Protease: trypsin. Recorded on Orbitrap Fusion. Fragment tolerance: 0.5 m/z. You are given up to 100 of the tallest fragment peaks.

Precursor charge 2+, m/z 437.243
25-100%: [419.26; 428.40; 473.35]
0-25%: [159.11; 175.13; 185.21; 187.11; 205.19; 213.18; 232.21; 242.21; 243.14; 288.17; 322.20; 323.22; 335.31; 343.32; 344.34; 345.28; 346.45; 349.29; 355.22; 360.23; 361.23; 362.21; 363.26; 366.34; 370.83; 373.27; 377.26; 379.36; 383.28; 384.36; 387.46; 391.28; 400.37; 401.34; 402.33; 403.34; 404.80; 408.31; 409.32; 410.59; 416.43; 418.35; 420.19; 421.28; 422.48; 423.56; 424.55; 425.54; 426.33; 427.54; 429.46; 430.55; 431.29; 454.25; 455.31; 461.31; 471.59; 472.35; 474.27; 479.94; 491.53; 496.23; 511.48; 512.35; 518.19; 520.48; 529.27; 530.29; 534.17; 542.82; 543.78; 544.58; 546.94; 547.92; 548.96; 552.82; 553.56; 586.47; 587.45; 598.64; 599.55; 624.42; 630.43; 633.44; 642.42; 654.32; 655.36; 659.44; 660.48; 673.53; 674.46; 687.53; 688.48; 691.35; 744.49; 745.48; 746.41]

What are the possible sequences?
DATLAGLGR (very high, 99%)

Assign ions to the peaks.
187.11 b2; 232.21 y2; 288.17 b3; 345.28 y3; 373.27 a4; 383.28 b4-H2O; 384.36 b4-H2O isotope; 401.34 b4; 402.33 y4; 403.34 y4 isotope; 428.40 prec-H2O++; 454.25 b5-H2O; 455.31 b5-H2O isotope; 472.35 b5; 473.35 y5; 474.27 y5 isotope; 529.27 b6; 586.47 y6; 587.45 y6 isotope; 642.42 b7; 687.53 y7; 688.48 y7 isotope

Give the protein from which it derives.
Trifunctional enzyme subunit alpha, mitochondrial (HADHA, F6TVY8), residues 397 to 405 (other genes whose proteins hold it: 1).